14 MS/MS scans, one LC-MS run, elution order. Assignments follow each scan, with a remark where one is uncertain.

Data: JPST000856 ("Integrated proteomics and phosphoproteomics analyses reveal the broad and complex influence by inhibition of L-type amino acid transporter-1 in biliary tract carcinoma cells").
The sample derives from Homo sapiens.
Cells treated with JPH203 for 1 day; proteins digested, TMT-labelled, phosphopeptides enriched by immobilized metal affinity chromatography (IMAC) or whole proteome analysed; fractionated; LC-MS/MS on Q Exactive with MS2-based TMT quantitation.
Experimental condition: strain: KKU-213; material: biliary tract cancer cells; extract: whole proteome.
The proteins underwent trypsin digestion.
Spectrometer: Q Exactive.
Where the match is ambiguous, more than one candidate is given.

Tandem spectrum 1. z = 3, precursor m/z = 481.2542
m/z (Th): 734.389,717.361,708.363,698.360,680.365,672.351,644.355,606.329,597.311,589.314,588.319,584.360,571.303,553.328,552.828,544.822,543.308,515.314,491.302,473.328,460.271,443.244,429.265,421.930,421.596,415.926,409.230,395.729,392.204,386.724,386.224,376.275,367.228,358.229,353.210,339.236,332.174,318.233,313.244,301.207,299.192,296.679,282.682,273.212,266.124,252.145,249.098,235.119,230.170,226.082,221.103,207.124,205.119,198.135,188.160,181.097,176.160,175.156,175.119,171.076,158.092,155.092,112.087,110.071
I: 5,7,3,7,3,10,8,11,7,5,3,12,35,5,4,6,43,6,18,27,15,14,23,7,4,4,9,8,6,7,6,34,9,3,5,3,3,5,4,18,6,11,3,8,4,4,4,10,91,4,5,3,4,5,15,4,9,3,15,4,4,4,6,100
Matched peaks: immonium H 110.07, immonium R-NH3 112.09, y1-NH3 158.09, y1 175.12, y3²⁺ 205.12, intact tag 230.17, a1 273.21, b1 301.21, y3-NH3 392.20, y3 409.23, b2 429.27, a3 515.31, b3 543.31, y5 597.31, a4 644.36, b4 672.35, y6 698.36
Candidate: [TMT6plex]-AQNEATSTPHR isolated at M+1, probability 99%
Chemical formula: C56[13C]4H98N19[15N]O21 | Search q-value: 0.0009 | Order not fixed by the main ion series: S7-T8, P9-H10

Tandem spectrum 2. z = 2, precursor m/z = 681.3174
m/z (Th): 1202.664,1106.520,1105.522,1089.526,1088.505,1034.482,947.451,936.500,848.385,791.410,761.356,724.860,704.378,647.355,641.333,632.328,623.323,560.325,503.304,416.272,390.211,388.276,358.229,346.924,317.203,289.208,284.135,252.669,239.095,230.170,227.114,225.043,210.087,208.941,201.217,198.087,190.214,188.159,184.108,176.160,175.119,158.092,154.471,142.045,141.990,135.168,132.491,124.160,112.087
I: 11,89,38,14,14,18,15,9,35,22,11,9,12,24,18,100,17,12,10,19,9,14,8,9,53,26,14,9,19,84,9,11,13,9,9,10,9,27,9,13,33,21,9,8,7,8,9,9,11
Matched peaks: immonium R-NH3 112.09, y1-NH3 158.09, y1 175.12, intact tag 230.17, a1 289.21, b1 317.20, a2 388.28, y4 390.21, b2 416.27, b3 503.30, b4 560.33, p-H3PO4²⁺ 632.33, b5 647.36, b6 704.38, y9-H3PO4 761.36, b7 791.41, y10-H3PO4 848.39, y11-H3PO4 947.45
Candidate: [TMT6plex]-SVSGSGST[Phospho]AGSR, probability 60%; or [TMT6plex]-SVSGSGSTAGS[Phospho]R, probability 25%; or [TMT6plex]-SVSGSGS[Phospho]TAGSR, probability 10%
Same sequence; the site is what is uncertain.

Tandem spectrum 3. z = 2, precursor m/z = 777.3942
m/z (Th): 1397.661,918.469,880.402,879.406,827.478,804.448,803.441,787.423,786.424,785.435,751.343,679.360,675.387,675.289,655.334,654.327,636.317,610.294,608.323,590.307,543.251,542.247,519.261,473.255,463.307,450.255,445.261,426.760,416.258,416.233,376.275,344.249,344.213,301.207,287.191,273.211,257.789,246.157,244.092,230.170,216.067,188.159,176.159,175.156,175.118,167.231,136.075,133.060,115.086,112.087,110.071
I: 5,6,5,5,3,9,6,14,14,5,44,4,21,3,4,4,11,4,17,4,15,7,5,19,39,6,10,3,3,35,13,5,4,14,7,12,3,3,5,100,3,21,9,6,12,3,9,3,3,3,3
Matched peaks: immonium Y 136.08, intact tag 230.17, int. N[Deamidated]Q 244.09, a1 273.21, b1 301.21, y1 376.28, b2 416.23, a3 445.26, y2 463.31, b3 473.26, a4 608.32, b4 636.32, y4 675.39, b5 751.34, y5-H2O 785.44, y5-NH3 786.42, y5 803.44, b6 879.41, y6 918.47
Candidate: [TMT6plex]-ADGYN[Deamidated]QPDSK[TMT6plex], probability 99%
Chemical formula: C61[13C]8H106N14[15N]2O24 | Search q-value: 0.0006 | Order not fixed by the main ion series: P7-D8

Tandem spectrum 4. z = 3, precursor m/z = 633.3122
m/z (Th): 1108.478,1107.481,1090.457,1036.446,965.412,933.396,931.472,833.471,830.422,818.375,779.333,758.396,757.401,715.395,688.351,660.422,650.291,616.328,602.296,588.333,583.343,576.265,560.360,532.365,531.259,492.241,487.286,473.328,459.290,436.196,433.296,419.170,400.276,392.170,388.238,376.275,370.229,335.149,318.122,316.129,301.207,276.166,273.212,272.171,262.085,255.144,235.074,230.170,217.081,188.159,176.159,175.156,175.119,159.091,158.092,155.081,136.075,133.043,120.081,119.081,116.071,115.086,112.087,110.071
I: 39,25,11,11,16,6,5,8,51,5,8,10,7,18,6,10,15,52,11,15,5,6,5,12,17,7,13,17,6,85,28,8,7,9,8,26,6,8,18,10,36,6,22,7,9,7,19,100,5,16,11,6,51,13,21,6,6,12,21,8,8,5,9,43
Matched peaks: immonium F 120.08, intact tag 230.17, y3-NH3²⁺ 272.17, y1 376.28, a2 388.24, y2 473.33, b3 531.26, y3 560.36, b4 602.30, b6 818.38, b7 933.40
Candidate: [TMT6plex]-GEDATDDQFESPK[TMT6plex] isolated at M+1, probability 85%
Chemical formula: C75[13C]8H127N17[15N]2O31 | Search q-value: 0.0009 | Order not fixed by the main ion series: G1-D3, T5-D6, Q8-E10

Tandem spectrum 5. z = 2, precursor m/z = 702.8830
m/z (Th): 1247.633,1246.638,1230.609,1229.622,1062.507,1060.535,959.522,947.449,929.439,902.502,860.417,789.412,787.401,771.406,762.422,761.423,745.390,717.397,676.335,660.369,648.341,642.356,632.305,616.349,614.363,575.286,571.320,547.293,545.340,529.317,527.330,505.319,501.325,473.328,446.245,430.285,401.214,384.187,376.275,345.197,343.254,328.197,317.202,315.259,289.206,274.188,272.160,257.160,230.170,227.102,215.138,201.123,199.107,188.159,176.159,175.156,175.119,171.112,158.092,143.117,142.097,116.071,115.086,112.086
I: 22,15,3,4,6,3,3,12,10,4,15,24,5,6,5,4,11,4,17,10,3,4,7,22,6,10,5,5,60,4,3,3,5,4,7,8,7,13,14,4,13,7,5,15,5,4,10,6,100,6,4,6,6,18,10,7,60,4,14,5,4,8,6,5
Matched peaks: immonium R-NH3 112.09, y1-NH3 158.09, y1 175.12, intact tag 230.17, a1 289.21, b1 317.20, y3-NH3 384.19, y3 401.21, b2 446.25, a3 547.29, b3 575.29, a4 648.34, b4 676.34, a5 761.42, a5 isotope 762.42, b5-H2O 771.41, b5 789.41, b6 902.50
Candidate: [TMT6plex]-SEETLLTPER isolated at M+1, probability 99%
Chemical formula: C57[13C]4H103N14[15N]O22 | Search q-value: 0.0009 | Order not fixed by the main ion series: P8-E9

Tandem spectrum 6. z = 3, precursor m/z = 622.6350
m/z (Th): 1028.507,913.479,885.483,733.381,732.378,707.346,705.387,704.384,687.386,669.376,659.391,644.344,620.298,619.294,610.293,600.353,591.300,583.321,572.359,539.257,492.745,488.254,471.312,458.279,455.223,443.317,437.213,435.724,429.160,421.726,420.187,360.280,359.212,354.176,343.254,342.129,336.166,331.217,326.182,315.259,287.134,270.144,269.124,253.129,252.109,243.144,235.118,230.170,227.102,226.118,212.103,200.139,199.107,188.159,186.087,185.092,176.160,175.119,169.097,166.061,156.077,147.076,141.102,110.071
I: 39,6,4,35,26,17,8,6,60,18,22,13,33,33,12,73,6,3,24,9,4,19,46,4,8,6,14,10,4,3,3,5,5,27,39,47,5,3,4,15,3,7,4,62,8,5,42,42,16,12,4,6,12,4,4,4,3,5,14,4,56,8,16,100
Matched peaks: immonium H 110.07, int. PA-CO 141.10, y1 156.08, int. PA 169.10, int. SP 185.09, int. GQ 186.09, int. TP 199.11, int. PAG 226.12, int. PE 227.10, intact tag 230.17, y2-H2O 235.12, y2 253.13, int. GQT-H2O 269.12, int. GQT 287.13, a1 315.26, y3-H2O 336.17, int. PED 342.13, b1 343.25, y3 354.18, int. SPED 429.16, a2 443.32, int. PAGQT 455.22, b2 471.31, y5 539.26, a3 572.36, b3 600.35, y6 610.29, a4 659.39, b4-H2O 669.38, b4 687.39, y7 707.35, a6 885.48, b6 913.48, b7 1028.51
Candidate: [TMT6plex]-LQESPEDMPAGQTPH, probability 99%
Chemical formula: C76[13C]4H125N20[15N]O28S | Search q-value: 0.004 | Order not fixed by the main ion series: P5-E6, G11-Q12

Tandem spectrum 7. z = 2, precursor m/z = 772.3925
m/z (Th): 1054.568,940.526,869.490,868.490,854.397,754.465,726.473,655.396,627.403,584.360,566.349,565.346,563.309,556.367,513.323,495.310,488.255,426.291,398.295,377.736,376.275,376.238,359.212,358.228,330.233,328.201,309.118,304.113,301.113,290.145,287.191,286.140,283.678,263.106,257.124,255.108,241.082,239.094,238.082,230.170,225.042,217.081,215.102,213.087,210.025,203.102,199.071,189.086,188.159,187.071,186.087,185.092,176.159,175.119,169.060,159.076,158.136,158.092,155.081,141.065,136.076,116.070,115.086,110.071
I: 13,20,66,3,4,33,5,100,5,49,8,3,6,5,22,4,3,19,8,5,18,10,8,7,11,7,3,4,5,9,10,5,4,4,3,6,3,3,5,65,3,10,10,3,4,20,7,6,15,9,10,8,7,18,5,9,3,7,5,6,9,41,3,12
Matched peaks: y1 116.07, int. SA-H2O 141.07, int. AN-CO 158.09, int. SA 159.08, y2-H2O 185.09, int. AN 186.09, int. DA 187.07, int. SE-CO 189.09, int. SE-H2O 199.07, y2 203.10, int. VD 215.10, int. SE 217.08, intact tag 230.17, int. ANA 257.12, int. AVD 286.14, int. DAN 301.11, int. SES 304.11, a2 398.30, b2 426.29, b3-H2O 495.31, b3 513.32, a4 556.37, b4-H2O 566.35, b4 584.36, a5 627.40, b5 655.40, a6 726.47, b6 754.47, b7 869.49, b8 940.53, b9 1054.57
Candidate: [TMT6plex]-PVSAAVDANASESP, probability 99%
Chemical formula: C62[13C]4H107N16[15N]O25 | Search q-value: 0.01 | Order not fixed by the main ion series: P1-V2, A10-E12

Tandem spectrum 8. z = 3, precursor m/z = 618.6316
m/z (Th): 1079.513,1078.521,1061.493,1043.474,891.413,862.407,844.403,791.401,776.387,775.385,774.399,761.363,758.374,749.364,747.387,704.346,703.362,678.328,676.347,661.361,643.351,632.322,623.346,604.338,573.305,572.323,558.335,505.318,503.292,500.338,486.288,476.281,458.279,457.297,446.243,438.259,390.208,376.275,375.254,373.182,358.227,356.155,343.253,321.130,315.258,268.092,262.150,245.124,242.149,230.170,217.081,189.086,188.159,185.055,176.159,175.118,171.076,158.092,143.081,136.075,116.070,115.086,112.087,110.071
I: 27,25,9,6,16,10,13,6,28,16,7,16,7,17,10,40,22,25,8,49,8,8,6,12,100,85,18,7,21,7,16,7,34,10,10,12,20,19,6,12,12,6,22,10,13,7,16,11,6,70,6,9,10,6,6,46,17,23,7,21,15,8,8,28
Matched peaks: immonium R-NH3 112.09, y1-NH3 158.09, int. ST-H2O 171.08, y1 175.12, int. ST 189.09, int. TD 217.08, intact tag 230.17, int. LQ 242.15, y2-NH3 245.12, y2 262.15, a1 315.26, b1 343.25, y3-NH3 373.18, y3 390.21, b2 458.28, y4 503.29, b3 573.31, y5 604.34, y6-H2O 643.35, y6 661.36, a4 676.35, b4 704.35, a5 747.39, b5 775.39, y7 776.39, b6-H2O 844.40, b6 862.41, y8 891.41
Candidate: [TMT6plex]-LN[Deamidated]DMASTDDGTLQSR, probability 95%
Chemical formula: C71[13C]4H125N20[15N]O31S | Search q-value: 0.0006 | Order not fixed by the main ion series: none

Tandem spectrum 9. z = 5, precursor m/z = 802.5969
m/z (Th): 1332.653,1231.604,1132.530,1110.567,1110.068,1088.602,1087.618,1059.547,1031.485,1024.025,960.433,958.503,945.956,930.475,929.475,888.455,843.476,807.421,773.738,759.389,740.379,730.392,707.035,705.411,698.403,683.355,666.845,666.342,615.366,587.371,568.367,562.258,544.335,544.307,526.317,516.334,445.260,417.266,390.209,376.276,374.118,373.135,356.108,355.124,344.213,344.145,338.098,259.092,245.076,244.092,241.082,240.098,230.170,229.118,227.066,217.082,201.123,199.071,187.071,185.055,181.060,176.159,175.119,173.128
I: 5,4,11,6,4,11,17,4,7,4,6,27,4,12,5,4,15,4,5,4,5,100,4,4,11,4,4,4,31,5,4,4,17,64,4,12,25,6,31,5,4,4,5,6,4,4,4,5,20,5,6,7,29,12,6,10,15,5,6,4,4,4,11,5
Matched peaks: int. TV-CO 173.13, y1 175.12, int. AD 187.07, int. TV 201.12, int. DE-CO 217.08, int. DE-H2O 227.07, int. DL 229.12, intact tag 230.17, int. EE-H2O 241.08, int. QD 244.09, int. DE 245.08, int. EE 259.09, int. DLD 344.15, b2 344.21, int. DEQ-H2O 355.12, int. DEE-H2O 356.11, int. DEQ 373.14, int. DEE 374.12, y3 390.21, a3 417.27, b3 445.26, a4 516.33, b4-H2O 526.32, y8²⁺ 544.31, b4 544.34, y5 562.26, a5 587.37, b5 615.37, y10²⁺ 666.34, y10²⁺ isotope 666.85, int. PAK[TMT6plex]GD 698.40, b6 730.39, y17³⁺ 740.38, b7 843.48, b8 958.50, y15²⁺ 1024.03, y16²⁺ 1059.55, y17²⁺ 1110.07, y17²⁺ isotope 1110.57
Candidate: [TMT6plex]-GGTVADLDEQDEETVTAGGK[TMT6plex]EDEDPAK[TMT6plex]GDQSR isolated at M+2, probability 85%; or [TMT6plex]-GGTVADLDEQ[Deamidated]DEETVTAGGK[TMT6plex]EDEDPAK[TMT6plex]GDQSR isolated at M+1, probability 5%
The extra dalton could be deamidation or an isotope peak.
Chemical formula: C156[13C]12H271N42[15N]3O67 | Order not fixed by the main ion series: G1-G2, E9-V15, G18-D22, E23-D24, P25-K27, G28-D29, Q30-S31

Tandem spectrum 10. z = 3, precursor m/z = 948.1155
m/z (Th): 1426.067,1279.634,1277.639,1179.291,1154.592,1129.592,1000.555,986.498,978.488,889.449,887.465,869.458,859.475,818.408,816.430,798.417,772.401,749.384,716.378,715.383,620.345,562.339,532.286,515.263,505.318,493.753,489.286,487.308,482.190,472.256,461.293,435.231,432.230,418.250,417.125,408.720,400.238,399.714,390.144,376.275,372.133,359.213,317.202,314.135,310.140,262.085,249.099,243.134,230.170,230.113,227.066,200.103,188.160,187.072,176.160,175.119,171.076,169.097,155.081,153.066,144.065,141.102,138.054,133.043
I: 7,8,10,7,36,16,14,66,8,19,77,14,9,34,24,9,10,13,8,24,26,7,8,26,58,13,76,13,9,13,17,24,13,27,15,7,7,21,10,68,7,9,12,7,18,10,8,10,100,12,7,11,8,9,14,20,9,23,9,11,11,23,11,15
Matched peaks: immonium C(cam) 133.04, int. AP-CO 141.10, int. AP 169.10, int. QA 200.10, int. TQ 230.11, intact tag 230.17, int. IE 243.13, int. C[Carbamidomethyl]T 262.09, b1 317.20, int. C[Carbamidomethyl]TQ-H2O 372.13, y1 376.28, int. C[Carbamidomethyl]TQ 390.14, b2-H2O 400.24, b2 418.25, a3 461.29, y2-H2O 487.31, b3 489.29, y7-H3PO4²⁺ 493.75, y2 505.32, y3 620.35, b5 715.38, y4 749.38, b6-H2O 798.42, b6 816.43, y5-H3PO4 818.41, a7 859.48, b7-H2O 869.46, b7 887.47, y6-H3PO4 889.45, y7-H3PO4 986.50, b8 1000.56, b9 1129.59, y9-H3PO4 1154.59
Candidate: [TMT6plex]-STAPETAIEC[Carbamidomethyl]TQAPAPAS[Phospho]EDEK[TMT6plex] isolated at M+1, probability 99%
Chemical formula: C110[13C]8H192N27[15N]2O47PS | Order not fixed by the main ion series: P4-E5, C10-S18

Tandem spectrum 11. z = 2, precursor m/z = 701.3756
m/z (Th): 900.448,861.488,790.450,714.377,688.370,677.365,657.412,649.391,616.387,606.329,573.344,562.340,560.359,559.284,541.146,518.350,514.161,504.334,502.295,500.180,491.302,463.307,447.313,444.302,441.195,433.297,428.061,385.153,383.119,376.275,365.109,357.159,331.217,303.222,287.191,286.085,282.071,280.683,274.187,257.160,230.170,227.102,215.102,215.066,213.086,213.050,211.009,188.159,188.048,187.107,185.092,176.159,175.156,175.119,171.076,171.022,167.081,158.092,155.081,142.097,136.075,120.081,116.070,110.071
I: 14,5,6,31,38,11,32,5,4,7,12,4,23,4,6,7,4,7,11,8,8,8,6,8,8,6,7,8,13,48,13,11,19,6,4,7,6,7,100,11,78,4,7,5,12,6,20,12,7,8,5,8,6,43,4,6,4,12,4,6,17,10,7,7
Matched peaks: y1-NH3 158.09, y1 175.12, intact tag 230.17, y2-NH3 257.16, y2 274.19, a1 303.22, b1 331.22, int. DPDL 441.20, b2 444.30, y4 502.30, b3 573.34, b4 688.37, y6 714.38, b6 900.45
Candidate: [TMT6plex]-TLEDPDLN[Deamidated]VR, probability 99%
Chemical formula: C57[13C]4H101N14[15N]O22 | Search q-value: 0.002 | Order not fixed by the main ion series: P5-D6, L7-N8

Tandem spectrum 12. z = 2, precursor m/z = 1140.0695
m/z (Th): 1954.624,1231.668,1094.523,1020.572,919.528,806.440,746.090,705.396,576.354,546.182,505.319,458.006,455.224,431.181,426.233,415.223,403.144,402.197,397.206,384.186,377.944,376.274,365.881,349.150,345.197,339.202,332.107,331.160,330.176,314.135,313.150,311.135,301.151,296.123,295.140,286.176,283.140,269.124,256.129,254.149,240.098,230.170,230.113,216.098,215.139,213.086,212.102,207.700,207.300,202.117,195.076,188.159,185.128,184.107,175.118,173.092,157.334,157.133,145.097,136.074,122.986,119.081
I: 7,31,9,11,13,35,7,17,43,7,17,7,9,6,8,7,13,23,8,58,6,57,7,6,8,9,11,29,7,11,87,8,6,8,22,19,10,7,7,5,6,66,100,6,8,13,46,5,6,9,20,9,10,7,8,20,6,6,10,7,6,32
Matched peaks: int. TA-CO 145.10, int. AI-CO 157.13, int. TA 173.09, int. AI 185.13, a2 202.12, b2-H2O 212.10, b2-NH3 213.09, int. TL 215.14, int. NT 216.10, b2 230.11, intact tag 230.17, int. QTA-H2O 283.14, int. TAI 286.18, int. QTA 301.15, b3-H2O 313.15, b3-NH3 314.14, b3 331.16, int. SED 332.11, y1 376.27, b4-H2O 384.19, b4 402.20, int. ASED 403.14, int. PNTL 426.23, y2 505.32, y3 576.35, y4 705.40, y5 806.44, y6 919.53, y7 1020.57, y9 1231.67
Candidate: TQTAIASEDMPNTLTEAEK[TMT6plex], probability 99%
Chemical formula: C92[13C]4H160N23[15N]O37S | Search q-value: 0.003 | Order not fixed by the main ion series: T1-Q2, I5-M10, P11-N12

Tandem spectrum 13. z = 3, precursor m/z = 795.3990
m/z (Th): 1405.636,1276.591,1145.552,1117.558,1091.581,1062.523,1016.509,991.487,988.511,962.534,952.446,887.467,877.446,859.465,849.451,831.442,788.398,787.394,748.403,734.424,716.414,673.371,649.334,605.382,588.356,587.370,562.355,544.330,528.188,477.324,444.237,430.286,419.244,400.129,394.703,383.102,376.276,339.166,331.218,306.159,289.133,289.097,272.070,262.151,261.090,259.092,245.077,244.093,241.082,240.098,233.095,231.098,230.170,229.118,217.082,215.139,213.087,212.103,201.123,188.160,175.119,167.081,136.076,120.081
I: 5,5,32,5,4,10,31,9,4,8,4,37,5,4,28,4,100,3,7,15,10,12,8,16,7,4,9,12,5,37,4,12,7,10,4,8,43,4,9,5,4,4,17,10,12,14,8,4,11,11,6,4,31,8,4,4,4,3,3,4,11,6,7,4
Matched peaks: int. VE-CO 201.12, int. ED-CO 217.08, int. VE 229.12, intact tag 230.17, int. EE-CO 231.10, int. EE-H2O 241.08, int. NE 244.09, int. ED 245.08, int. EE 259.09, b1 331.22, y1 376.28, b2 430.29, y2 477.32, b3 544.33, y3-H2O 587.37, y3-NH3 588.36, y3 605.38, b4 673.37, y4-H2O 716.41, y4 734.42, b5 788.40, y5-H2O 831.44, y5 849.45, b6 887.47, y6 962.53, a7 988.51, b7 1016.51, y7 1091.58, a8 1117.56, b8 1145.55
Candidate: [TMT6plex]-TVNEDVEEM[Oxidation]EIDEQTK[TMT6plex] isolated at M+1, probability 90%
Chemical formula: C93[13C]8H165N21[15N]2O40S | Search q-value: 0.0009 | Order not fixed by the main ion series: none

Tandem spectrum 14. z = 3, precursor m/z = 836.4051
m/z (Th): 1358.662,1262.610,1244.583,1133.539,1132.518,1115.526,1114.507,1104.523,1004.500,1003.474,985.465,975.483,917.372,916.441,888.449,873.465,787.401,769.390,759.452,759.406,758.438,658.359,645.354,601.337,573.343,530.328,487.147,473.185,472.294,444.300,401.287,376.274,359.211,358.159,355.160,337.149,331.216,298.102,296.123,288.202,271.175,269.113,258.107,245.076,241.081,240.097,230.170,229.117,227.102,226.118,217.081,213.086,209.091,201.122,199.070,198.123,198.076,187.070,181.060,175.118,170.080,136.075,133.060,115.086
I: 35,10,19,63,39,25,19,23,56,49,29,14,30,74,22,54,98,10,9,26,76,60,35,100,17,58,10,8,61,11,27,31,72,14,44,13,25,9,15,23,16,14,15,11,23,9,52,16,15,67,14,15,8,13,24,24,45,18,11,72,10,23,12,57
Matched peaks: y1 175.12, int. EG 187.07, int. ES-H2O 199.07, int. DI-CO 201.12, int. ES 217.08, int. DI 229.12, intact tag 230.17, int. QE-H2O 240.10, int. DE 245.08, int. QE 258.11, y2-NH3 271.18, y2 288.20, a1 331.22, int. IDE 358.16, b1 359.21, y3 401.29, a2 444.30, b2 472.29, int. DIDE 473.19, y4 530.33, a3 573.34, b3 601.34, y5 645.35, b4 658.36, y6 758.44, a5 759.41, b5-H2O 769.39, b5 787.40, y7 873.47, a6 888.45, b6 916.44, a7 975.48, b7-H2O 985.47, b7 1003.47, y8 1004.50, a8 1104.52, b8-H2O 1114.51, y9-H2O 1115.53, b8 1132.52, y9 1133.54, y10-NH3 1244.58
Candidate: [TMT6plex]-ELEGEESEP[Oxidation]QEMDIDEILR isolated at M+1, probability 75%; or [TMT6plex]-ELEGEESEPQEM[Oxidation]DIDEILR isolated at M+1, probability 15%
Same sequence; the site is what is uncertain.